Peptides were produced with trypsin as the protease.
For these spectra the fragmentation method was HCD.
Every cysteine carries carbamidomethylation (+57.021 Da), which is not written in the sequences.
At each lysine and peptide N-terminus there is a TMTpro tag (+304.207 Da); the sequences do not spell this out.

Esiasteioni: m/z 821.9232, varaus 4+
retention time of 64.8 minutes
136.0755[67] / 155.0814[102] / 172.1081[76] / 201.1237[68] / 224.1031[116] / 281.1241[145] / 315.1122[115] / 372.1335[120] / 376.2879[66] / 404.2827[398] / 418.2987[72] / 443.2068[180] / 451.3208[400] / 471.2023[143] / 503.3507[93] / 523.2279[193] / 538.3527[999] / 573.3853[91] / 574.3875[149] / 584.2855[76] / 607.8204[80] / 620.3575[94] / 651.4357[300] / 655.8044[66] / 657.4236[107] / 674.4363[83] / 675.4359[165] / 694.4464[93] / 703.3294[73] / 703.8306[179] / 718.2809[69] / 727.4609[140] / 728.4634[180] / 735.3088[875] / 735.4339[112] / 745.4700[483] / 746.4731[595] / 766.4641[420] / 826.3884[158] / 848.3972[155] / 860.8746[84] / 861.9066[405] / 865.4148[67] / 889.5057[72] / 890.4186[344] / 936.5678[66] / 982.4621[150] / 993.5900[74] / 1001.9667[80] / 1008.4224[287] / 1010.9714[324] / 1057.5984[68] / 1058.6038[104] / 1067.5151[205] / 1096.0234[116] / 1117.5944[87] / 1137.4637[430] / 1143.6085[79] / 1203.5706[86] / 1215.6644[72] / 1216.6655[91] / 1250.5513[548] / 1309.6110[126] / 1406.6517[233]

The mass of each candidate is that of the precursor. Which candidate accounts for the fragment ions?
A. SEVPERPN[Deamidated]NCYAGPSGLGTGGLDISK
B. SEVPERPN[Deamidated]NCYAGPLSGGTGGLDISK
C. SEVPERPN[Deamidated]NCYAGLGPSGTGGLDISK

Answer: A

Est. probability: 0.85
Runners-up: SEVPERPNN[Deamidated]CYAGPSGLGTGGLDISK [0.10]
Peak identities, assuming the first:
m/z 538.3527: y(2)
m/z 766.4641: y(4)
m/z 861.9066: b(12)^2
m/z 451.3208: y(1)
m/z 890.4186: b(13)^2
m/z 1010.9714: b(16)^2
m/z 651.4357: y(3)
m/z 1067.5151: b(17)^2
m/z 826.3884: b(11)^2
m/z 982.4621: b(15)^2
m/z 1096.0234: b(18)^2
m/z 620.3575: b(3)
m/z 1203.5706: b(21)^2
m/z 1001.9667: b(16)-H2O^2
m/z 607.8204: b(8)^2
m/z 993.5900: y(7)
m/z 136.0755: imm(Y)
m/z 936.5678: y(6)